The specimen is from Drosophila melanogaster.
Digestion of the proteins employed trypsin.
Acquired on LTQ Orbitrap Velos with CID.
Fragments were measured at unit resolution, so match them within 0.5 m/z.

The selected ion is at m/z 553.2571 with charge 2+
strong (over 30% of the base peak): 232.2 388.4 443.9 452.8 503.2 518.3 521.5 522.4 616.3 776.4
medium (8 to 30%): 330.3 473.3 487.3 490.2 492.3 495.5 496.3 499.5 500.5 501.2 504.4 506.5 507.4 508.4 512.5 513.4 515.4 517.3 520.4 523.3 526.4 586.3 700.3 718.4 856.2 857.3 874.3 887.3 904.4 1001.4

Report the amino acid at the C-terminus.
It is arginine (R).

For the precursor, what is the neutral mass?
Result 1104.500 Da; calc: (m/z − 1.00728) × 2.

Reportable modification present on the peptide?
Yes, namely carbamidomethylation on C4.

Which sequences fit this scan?
NSQC[+57.0215]LDGVGR
Reliability: 0.99

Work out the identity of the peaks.
mz,ion
232.2,y2
330.3,b3
388.4,y4 or y7(2+)
443.9,y8-H2O(2+)
452.8,y8(2+)
473.3,b4-NH3
490.2,b4
496.3,y9(2+)
503.2,y5
504.4,y5 13C
616.3,y6
700.3,b6-H2O
718.4,b6
776.4,y7
857.3,b8-NH3
874.3,b8
904.4,y8